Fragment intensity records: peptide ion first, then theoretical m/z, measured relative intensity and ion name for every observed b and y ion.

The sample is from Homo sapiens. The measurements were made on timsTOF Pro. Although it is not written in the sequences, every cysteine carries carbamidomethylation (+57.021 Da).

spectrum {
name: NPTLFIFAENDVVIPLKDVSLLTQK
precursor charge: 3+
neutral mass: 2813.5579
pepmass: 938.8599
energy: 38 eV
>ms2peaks
275.171 (47) <y(2)+>
313.151 (58) <b(3)+>
426.235 (98) <b(4)+>
573.303 (38) <b(5)+>
621.377 (13) <y(11)++>
686.387 (70) <b(6)+>
689.419 (45) <y(6)+>
788.488 (24) <y(7)+>
833.456 (86) <b(7)+>
834.501 (23) <y(15)++>
904.493 (32) <b(8)+>
956.533 (55) <b(17)++>
991.562 (100) <y(18)++>
1033.535 (27) <b(9)+>
1063.580 (32) <b(19)++>
1065.096 (65) <y(19)++>
1121.638 (62) <y(20)++>
1195.172 (71) <y(21)++>
1241.746 (19) <y(11)+>
1251.714 (51) <y(22)++>
1354.830 (8) <y(12)+>
1361.674 (15) <b(12)+>
1453.899 (10) <y(13)+>
}

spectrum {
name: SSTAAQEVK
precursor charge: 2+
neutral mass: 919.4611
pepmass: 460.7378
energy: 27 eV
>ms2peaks
375.224 (94) <y(3)+>
503.282 (62) <y(4)+>
574.320 (79) <y(5)+>
645.357 (65) <y(6)+>
746.404 (74) <y(7)+>
833.436 (100) <y(8)+>
}

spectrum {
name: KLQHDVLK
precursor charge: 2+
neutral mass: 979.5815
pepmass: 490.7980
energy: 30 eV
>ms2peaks
260.197 (75) <y(2)+>
359.265 (40) <y(3)+>
474.292 (55) <y(4)+>
507.304 (67) <b(4)+>
611.351 (65) <y(5)+>
622.331 (69) <b(5)+>
721.399 (57) <b(6)+>
834.483 (65) <b(7)+>
852.494 (100) <y(7)+>
}

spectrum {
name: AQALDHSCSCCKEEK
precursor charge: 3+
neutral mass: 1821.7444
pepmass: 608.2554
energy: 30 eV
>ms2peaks
271.140 (41) <b(3)+>
405.198 (47) <y(3)+>
533.293 (35) <y(4)+>
662.758 (24) <y(10)++>
720.271 (52) <y(11)++>
776.813 (57) <y(12)++>
812.332 (100) <y(13)++>
1187.449 (27) <y(9)+>
}

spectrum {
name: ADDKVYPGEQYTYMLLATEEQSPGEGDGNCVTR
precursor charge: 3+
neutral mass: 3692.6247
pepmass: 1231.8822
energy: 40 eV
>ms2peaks
581.251 (36) <y(11)++>
624.767 (41) <y(12)++>
692.325 (53) <b(6)+>
789.378 (56) <b(7)+>
821.357 (38) <y(7)+>
868.363 (34) <y(16)++>
878.378 (33) <y(8)+>
887.903 (42) <b(15)++>
944.445 (100) <b(16)++>
975.442 (41) <b(9)+>
979.964 (18) <b(17)++>
1064.443 (14) <y(10)+>
1095.009 (36) <b(19)++>
1103.500 (21) <b(10)+>
1159.530 (43) <b(20)++>
1161.495 (56) <y(11)+>
1223.560 (41) <b(21)++>
1248.527 (29) <y(12)+>
1267.076 (52) <b(22)++>
1360.102 (28) <y(24)++>
1494.658 (25) <b(27)++>
1505.629 (25) <y(14)+>
}

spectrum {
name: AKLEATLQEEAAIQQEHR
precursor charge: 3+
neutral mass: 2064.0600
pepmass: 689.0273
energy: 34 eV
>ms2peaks
349.172 (47) <y(5)++>
405.714 (84) <y(6)++>
428.250 (24) <b(8)++>
441.220 (50) <y(3)+>
476.752 (61) <y(8)++>
492.772 (52) <b(9)++>
557.293 (69) <b(10)++>
569.279 (100) <y(4)+>
614.351 (94) <b(6)+>
669.823 (59) <y(11)++>
697.338 (71) <y(5)+>
727.435 (62) <b(7)+>
776.889 (52) <y(13)++>
810.422 (34) <y(6)+>
812.408 (57) <y(14)++>
855.493 (43) <b(8)+>
876.929 (37) <y(15)++>
881.459 (61) <y(7)+>
933.471 (53) <y(16)++>
952.496 (32) <y(8)+>
1081.538 (47) <y(9)+>
1113.579 (53) <b(10)+>
1210.581 (35) <y(10)+>
1255.653 (25) <b(12)+>
}

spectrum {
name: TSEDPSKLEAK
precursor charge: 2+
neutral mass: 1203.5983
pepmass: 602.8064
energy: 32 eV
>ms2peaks
433.157 (98) <b(4)+>
460.277 (100) <y(4)+>
675.404 (92) <y(6)+>
745.336 (53) <b(7)+>
772.456 (53) <y(7)+>
887.483 (85) <y(8)+>
987.463 (50) <b(9)+>
1016.526 (48) <y(9)+>
}

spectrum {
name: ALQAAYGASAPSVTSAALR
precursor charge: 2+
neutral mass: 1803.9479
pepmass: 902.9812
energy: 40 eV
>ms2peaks
313.187 (19) <b(3)+>
384.224 (32) <b(4)+>
455.261 (35) <b(5)+>
618.325 (37) <b(6)+>
675.346 (30) <b(7)+>
717.425 (14) <y(7)+>
746.383 (15) <b(8)+>
804.457 (33) <y(8)+>
833.415 (29) <b(9)+>
901.510 (100) <y(9)+>
904.452 (28) <b(10)+>
972.547 (86) <y(10)+>
1059.579 (43) <y(11)+>
1130.616 (19) <y(12)+>
1187.605 (50) <b(13)+>
1187.638 (28) <y(13)+>
1350.701 (9) <y(14)+>
1421.738 (12) <y(15)+>
1492.775 (33) <y(16)+>
}